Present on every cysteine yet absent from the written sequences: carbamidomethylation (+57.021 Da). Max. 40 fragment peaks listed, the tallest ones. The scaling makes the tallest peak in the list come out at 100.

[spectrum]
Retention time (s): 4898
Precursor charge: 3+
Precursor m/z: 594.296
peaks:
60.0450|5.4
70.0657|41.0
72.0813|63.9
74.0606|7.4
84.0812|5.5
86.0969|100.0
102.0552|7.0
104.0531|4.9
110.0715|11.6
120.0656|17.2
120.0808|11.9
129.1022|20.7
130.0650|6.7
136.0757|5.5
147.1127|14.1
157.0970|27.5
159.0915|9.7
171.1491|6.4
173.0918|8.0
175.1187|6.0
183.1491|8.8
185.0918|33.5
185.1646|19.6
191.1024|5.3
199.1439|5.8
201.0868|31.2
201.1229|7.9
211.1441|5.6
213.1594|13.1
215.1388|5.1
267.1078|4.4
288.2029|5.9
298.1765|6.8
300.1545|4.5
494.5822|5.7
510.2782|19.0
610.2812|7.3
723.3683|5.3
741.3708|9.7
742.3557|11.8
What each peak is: 60.0450 [a1+], 70.0657 [imm(P)], 74.0606 [y1++], 84.0812 [imm(K-NH3)], 86.0969 [imm(L/I)], 102.0552 [imm(E)], 120.0808 [imm(F)], 129.1022 [y1-H2O+], 136.0757 [imm(Y)], 147.1127 [y1+], 157.0970 [a2+], 183.1491 [internal-PI-CO], 185.0918 [b2+], 201.1229 [internal-IS], 211.1441 [internal-PI], 298.1765 [b3+], 300.1545 [internal-LGE], 510.2782 [y10++], 610.2812 [y6+], 723.3683 [y7+], 742.3557 [y14++]
First choice: SPISDFDPAKLGEGGYK (probable, 90%)
Mods: none
Calculated monoisotopic mass: 1779.8679 Da
Matched intensity: 60%
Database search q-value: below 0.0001
Protein match: NAD-specific glutamate dehydrogenase (CNAG_00879, J9VU39)

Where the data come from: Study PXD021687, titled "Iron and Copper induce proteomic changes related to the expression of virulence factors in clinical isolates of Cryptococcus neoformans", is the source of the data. The sample analysed here came from Cryptococcus neoformans VNI. Recorded for this sample: strain: clinical isolate 2807 (VNI); material: cytoplasmic protein extract of yeast cells; medium: minimal medium. Peptides were produced with trypsin as the protease. Acquisition instrument: Q Exactive HF.